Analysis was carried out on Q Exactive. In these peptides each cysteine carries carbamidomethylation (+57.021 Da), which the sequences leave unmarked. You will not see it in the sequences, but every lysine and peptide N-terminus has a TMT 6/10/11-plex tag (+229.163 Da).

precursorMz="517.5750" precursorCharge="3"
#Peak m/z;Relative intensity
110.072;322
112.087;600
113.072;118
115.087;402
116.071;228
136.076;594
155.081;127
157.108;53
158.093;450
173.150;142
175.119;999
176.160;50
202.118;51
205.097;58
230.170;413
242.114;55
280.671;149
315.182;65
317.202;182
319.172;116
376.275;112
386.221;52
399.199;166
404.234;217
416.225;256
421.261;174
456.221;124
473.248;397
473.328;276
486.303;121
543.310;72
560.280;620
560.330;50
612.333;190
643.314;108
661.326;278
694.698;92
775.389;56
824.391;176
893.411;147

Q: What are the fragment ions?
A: 175.119 y1+ +R, 319.172 y3+ +GS, 416.225 y4+ +P, 473.248 y5+ +G, 560.280 y6+ +S, 661.326 y7+ +T, 824.391 y8+ +Y, 317.202 b1+ +S, 404.234 b2+ +S, 560.330 b3+ +R, 280.671 b3++, 157.108 y1-H2O+, 158.093 y1-NH3+, 399.199 y4-NH3+, 456.221 y5-NH3+, 643.314 y7-H2O+, 893.411 y9-H3PO4+, 386.221 b2-H2O+, 543.310 b3-NH3+, 315.182 b4-H3PO4++, 155.081 internal GP, 242.114 internal SGP, 112.087 R-NH3 immonium, 136.076 Y immonium, 230.170 tag ion

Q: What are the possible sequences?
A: SSRS(ph)YTSGPGSR
Estimated confidence: 0.98

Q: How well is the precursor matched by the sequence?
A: The theoretical m/z is 517.5769, which gives an error of -3.7 ppm.